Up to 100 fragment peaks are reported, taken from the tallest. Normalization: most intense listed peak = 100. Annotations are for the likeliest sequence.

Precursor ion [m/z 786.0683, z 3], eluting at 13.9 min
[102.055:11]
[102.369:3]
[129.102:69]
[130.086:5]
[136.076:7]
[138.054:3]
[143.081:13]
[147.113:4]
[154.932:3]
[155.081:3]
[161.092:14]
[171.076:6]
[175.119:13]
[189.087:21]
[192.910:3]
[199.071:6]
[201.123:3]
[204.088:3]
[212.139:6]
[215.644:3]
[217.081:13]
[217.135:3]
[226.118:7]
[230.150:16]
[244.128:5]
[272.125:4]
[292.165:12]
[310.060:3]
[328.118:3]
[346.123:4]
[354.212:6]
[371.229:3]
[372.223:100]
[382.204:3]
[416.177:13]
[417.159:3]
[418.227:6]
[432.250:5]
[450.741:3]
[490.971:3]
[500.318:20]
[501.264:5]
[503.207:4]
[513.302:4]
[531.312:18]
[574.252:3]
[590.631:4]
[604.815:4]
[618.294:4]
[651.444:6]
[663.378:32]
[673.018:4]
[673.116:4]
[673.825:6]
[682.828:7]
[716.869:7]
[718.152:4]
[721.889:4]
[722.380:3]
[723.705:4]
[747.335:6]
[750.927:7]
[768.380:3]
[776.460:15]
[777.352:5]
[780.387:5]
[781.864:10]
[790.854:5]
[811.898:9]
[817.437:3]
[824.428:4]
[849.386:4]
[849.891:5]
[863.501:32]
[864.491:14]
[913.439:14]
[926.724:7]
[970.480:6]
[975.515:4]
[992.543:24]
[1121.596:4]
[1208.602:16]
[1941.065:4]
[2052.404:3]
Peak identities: imm E 102.06, y1-H2O 129.10, y1-NH3 130.09, imm Y 136.08, y1 147.11, int. PG 155.08, a2 161.09, b2-H2O 171.08, b2 189.09, int. DT-H2O 199.07, y2-NH3 201.12, int. TK-H2O 212.14, int. DT 217.08, int. PGA 226.12, int. TK 230.15, b3-H2O 272.13, int. YK 292.17, int. DTE 346.12, y4-H2O 354.21, y4 372.22, b4 418.23, y8++ 432.25, b9-H2O++ 450.74, y5 500.32, b10-H2O++ 501.26, b5-H2O 513.30, b5 531.31, y11++ 604.82, y6 663.38, b13-H2O++ 673.83, b13++ 682.83, y14-H2O++ 768.38, y7 776.46, p-NH3+++ 780.39, b15-H2O++ 781.86, b15++ 790.85, y16++ 849.39, y16++ M+1 849.89, y8 863.50, y17++ 913.44, y9-NH3 975.52, y9 992.54, y10 1121.60, y11 1208.60
Candidate: TSTKIKGSDTESEESLYKPGAK
Confidence: 0.99
Mods: none
Formula: C100H166N26O39
Monoisotopic mass: 2355.1805 Da
Share of listed intensity explained: 73%
Bond coverage: 13 of 21
Taxon: Homo sapiens
Measured neutral mass: 2355.183 Da

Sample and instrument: The analysed material came from Homo sapiens. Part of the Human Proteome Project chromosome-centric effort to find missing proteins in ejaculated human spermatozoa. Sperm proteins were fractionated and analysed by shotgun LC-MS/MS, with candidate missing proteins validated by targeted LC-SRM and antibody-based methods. Experimental condition: material: ejaculated spermatozoa. Protease for the digest: trypsin. Fragmentation = HCD.